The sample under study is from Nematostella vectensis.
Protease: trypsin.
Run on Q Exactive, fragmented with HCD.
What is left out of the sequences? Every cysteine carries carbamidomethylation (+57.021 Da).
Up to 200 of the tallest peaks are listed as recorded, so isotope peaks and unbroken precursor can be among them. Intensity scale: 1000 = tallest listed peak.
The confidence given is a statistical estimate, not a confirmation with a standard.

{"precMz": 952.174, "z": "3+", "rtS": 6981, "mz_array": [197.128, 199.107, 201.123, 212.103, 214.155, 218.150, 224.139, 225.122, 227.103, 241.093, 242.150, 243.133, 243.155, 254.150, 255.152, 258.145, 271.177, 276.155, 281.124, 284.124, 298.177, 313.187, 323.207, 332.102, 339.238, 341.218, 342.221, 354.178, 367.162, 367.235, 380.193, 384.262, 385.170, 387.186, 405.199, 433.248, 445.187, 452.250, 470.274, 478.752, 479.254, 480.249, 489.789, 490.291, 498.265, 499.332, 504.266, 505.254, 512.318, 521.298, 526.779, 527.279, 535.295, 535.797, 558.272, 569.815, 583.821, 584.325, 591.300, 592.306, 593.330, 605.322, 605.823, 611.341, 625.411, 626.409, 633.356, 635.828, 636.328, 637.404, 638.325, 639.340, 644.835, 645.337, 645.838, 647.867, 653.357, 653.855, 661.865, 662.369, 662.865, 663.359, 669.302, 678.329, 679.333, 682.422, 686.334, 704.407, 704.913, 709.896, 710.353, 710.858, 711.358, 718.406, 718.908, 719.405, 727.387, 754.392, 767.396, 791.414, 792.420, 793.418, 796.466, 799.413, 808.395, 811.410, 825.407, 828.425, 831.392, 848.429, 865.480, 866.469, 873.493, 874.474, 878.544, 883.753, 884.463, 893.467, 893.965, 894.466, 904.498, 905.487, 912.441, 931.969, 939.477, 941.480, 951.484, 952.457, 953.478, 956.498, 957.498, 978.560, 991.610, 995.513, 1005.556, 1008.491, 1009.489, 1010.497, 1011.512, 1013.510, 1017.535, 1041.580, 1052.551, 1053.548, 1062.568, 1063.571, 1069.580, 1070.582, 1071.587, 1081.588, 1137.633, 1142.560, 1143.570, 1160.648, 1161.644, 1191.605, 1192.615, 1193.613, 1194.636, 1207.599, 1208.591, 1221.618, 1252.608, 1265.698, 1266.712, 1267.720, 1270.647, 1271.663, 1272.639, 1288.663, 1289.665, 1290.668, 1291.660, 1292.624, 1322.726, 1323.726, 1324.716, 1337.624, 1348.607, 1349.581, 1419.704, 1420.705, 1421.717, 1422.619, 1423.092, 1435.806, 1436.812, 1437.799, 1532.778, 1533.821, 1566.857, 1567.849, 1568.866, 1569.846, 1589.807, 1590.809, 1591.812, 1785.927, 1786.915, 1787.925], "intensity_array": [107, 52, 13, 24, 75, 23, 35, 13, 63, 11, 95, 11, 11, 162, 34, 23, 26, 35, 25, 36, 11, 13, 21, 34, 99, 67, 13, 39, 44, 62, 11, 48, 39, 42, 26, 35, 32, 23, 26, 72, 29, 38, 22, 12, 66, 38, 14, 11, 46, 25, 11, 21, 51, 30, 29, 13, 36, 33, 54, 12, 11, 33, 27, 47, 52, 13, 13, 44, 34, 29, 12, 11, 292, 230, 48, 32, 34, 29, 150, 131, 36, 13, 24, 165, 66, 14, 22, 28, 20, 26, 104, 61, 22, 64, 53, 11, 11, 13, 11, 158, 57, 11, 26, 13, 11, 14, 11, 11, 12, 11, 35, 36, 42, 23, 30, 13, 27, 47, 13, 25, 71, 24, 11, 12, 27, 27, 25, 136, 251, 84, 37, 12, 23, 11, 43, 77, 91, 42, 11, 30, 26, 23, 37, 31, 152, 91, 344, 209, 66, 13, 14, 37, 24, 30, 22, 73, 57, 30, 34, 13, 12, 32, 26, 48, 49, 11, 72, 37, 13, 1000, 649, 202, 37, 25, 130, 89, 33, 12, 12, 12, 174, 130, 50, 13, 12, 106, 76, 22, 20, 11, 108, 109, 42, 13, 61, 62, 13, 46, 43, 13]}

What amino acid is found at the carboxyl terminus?
The residue is lysine (K).

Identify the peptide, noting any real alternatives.
KAALQIGNCLPVGIMPEGTIISSVEEK, secure

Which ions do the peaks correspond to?
y12+ = 1288.66 | y12+ isotope = 1289.67 | b10+ = 1069.58 | y12++ = 644.84 | y12++ isotope = 645.34 | b10+ isotope = 1070.58 | y12+ 2nd isotope = 1290.67 | y13+ = 1419.70 | y6+ = 678.33 | b3-NH3+ = 254.15 | y7+ = 791.41 | y10+ = 1062.57 | b13++ = 661.87 | b13++ isotope = 662.37 | b13+ = 1322.73 | y13+ isotope = 1420.71 | b15+ isotope = 1567.85 | b15+ = 1566.86 | int. PV = 197.13 | b14+ = 1435.81 | y13++ = 710.35 | int. LQ = 242.15 | y10+ isotope = 1063.57 | b13+ isotope = 1323.73 | b9+ = 956.50 | b14+ isotope = 1436.81 | int. LQ-CO = 214.16 | y11+ = 1191.61 | y12-H2O+ = 1270.65 | b9++ = 478.75 | y8+ = 904.50 | b10+ 2nd isotope = 1071.59 | y6+ isotope = 679.33 | b14++ = 718.41 | int. PE = 227.10 | y15+ isotope = 1590.81 | b4-NH3+ = 367.24 | y15+ = 1589.81 | y13++ isotope = 710.86 | y7+ isotope = 792.42 | y11+ isotope = 1192.62 | y5+ = 591.30 | b14++ isotope = 718.91 | int. PE-CO = 199.11 | b10++ = 535.30 | y13+ 2nd isotope = 1421.72 | b12+ isotope = 1266.71 | y12++ 2nd isotope = 645.84 | b4+ = 384.26 | b12+ = 1265.70 | int. PEGTII = 611.34 | y17++ = 893.47 | y17+ = 1785.93 | b5+ = 512.32 | y12-H2O++ = 635.83 | y3-H2O+ = 387.19 | int. PEGT = 385.17 | b10-NH3+ = 1052.55 | b9+ isotope = 957.50 | int. PEG = 284.12 | b13++ 2nd isotope = 662.87 | b11++ = 583.82 | y2+ = 276.16 | y12-H2O++ isotope = 636.33 | b3-NH3+ isotope = 255.15 | int. GNC = 332.10 | b13-NH3++ = 653.36 | b11++ isotope = 584.33 | int. IGNC = 445.19 | b10-NH3+ isotope = 1053.55 | b10++ isotope = 535.80 | y11+ 2nd isotope = 1193.61 | b9++ isotope = 479.25 | b13-NH3++ isotope = 653.86 | b9-NH3+ = 939.48 | y17-H2O++ = 884.46 | b3+ = 271.18 | b8+ = 796.47 | y3+ = 405.20 | b14-NH3++ = 709.90 | y17++ 2nd isotope = 894.47 | y2-H2O+ = 258.15 | a10+ = 1041.58 | y13++ 2nd isotope = 711.36 | y14+ = 1532.78 | y4+ = 504.27 | b7+ = 682.42 | y15+ 2nd isotope = 1591.81 | b12++ = 633.36 | y17++ isotope = 893.97 | int. ALQ = 313.19 | int. IS = 201.12 | y5+ isotope = 592.31 | b10-NH3++ = 526.78 | b14++ 2nd isotope = 719.41 | int. LQ isotope = 243.16 | y7+ 2nd isotope = 793.42 | b12+ 2nd isotope = 1267.72

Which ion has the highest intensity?
m/z 1288.663 is y12+: the last 12 residues (PEGTIISSVEEK), charge 1+.

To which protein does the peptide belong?
Large ribosomal subunit protein uL2 (NEMVEDRAFT_v1g234970, A7S5T9), residues 93 to 119.